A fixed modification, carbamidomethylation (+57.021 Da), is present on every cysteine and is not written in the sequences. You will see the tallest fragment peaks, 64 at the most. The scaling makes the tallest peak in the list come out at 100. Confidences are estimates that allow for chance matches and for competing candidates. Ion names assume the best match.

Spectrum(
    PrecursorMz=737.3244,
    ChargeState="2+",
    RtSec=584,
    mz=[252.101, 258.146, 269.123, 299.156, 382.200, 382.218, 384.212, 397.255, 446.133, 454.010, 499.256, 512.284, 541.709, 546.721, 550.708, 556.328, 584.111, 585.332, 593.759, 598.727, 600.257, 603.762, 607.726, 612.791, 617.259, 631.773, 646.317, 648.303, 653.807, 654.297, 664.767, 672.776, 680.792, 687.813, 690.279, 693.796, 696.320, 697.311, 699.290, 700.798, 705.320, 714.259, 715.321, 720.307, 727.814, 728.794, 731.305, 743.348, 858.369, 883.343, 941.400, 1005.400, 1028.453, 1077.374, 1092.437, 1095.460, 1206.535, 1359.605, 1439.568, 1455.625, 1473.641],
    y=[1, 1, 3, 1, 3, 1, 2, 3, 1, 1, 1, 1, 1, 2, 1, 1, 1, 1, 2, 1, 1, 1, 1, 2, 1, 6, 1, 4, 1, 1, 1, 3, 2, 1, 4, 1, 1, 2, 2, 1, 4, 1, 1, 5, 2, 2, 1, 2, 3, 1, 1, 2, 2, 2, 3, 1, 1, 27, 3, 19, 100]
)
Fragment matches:
mz,ion
397.26,y3
512.28,y4
743.35,y6
858.37,y7
1005.40,y8
1092.44,y9
546.72,y9^2
631.77,y11^2
1359.61,y12
269.12,b3
382.20,b4
731.31,b7
1077.37,b10
607.73,b11^2
252.10,b3-NH3
714.26,b7-NH3
598.73,b11-H2O^2
705.32,precursor-CH4SO^2
1473.64,precursor
258.15,internal-GLS
617.26,internal-PGLSM(ox)D
Possible sequences:
- NPGLSM(ox)DCADHLK (0.99)
Error: -3.1 ppm
Matched intensity: 66%
Bond coverage: 10 of 12
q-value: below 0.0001
Source protein: Organic solvent tolerance-like N-terminal domain-containing protein (Amuc_0678, B2UPY0)

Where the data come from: This sample is of Akkermansia muciniphila ATCC BAA-835 origin. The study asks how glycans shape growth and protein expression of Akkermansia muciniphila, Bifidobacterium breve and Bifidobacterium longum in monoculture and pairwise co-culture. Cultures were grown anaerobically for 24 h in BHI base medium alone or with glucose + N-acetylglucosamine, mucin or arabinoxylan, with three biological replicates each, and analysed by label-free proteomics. Experimental condition: strain: ATCC BAA-835; treatment: monoculture; medium: BHI base medium; material: cell pellet; time: 24 h. Proteins were cut into peptides with trypsin. Acquisition was done on timsTOF Pro.